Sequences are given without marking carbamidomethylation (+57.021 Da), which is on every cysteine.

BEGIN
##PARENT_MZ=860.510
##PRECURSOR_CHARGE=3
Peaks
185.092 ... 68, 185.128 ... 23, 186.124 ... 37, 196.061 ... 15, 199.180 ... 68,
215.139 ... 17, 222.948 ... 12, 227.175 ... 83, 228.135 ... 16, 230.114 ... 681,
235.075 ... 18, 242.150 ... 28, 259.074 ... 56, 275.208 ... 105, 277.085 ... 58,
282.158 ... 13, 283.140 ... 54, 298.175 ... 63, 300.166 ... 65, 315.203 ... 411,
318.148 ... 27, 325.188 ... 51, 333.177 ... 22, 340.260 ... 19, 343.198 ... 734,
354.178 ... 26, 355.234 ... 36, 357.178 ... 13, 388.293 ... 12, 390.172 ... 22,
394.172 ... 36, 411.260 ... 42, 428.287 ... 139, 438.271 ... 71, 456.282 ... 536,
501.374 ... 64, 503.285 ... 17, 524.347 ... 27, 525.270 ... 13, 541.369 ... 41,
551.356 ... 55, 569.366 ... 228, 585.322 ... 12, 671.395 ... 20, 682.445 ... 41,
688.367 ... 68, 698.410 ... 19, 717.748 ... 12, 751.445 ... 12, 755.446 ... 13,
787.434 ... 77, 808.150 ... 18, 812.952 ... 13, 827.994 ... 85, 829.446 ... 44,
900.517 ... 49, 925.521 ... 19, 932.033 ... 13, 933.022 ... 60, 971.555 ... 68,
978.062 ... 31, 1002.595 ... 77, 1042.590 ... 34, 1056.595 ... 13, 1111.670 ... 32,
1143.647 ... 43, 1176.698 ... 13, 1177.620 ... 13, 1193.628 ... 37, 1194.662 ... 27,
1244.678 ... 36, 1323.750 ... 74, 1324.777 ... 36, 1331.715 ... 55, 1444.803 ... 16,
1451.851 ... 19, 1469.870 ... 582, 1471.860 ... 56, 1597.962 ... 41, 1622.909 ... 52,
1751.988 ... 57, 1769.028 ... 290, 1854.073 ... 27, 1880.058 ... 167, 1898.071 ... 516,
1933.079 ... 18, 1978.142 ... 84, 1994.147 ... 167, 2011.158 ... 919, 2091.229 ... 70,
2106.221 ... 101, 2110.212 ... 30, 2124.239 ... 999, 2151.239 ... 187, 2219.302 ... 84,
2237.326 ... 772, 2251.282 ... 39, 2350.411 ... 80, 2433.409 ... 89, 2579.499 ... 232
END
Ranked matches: {"TGAIIILENGKPSGIITERDILKK": 0.99}
Modifications: none
Chemical formula: C115H203N31O35
Theoretical neutral mass: 2578.5058 Da
Share of listed intensity explained: 80%
Bond coverage: 14 of 23
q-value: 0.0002
Protein match: CBS domain-containing protein (NVIE_003940, A0A060HMZ3)
Species: Nitrososphaera viennensis
Neutral mass: 2578.508 Da
Order not shown by the fragments: T1-A3, P12-I16, T17-D20
Ion assignments:
mz,ion
2124.239,y19
2011.158,y18
2237.326,y20
343.198,b4
230.114,b3
1469.870,y13
456.282,b5
1898.071,y17
315.203,a4
1769.028,y16
2579.499,p
569.366,b6
1880.058,y17-H2O
428.287,a5
275.208,y2
2106.221,y19-H2O
2433.409,b23
827.994,y15^2
2219.302,y20-H2O
227.175,int. II
2350.411,y21
1002.595,y8
438.271,b5-H2O
199.180,int. II-CO
185.092,int. PS
300.166,int. NGK
501.374,y4
1751.988,y16-NH3
551.356,b6-H2O
325.188,b4-H2O
541.369,a6
1597.962,y14
682.445,b7
186.124,int. GK
355.234,int. GAII
242.150,int. GAI
185.128,int. AI
1451.851,y13-H2O
340.260,int. III
215.139,int. IT
357.178,int. LEN
388.293,y3

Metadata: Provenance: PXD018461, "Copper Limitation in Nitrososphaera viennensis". Sample species: Nitrososphaera viennensis EN76. Sample conditions: strain: EN76; material: cells; treatment: copper limitation (TETA chelator); time: 13 days; extract: TRIzol protein extract. Digestion: trypsin. These spectra were measured on Q Exactive Plus. The software merged each recognised isotope cluster into one peak at charge 1.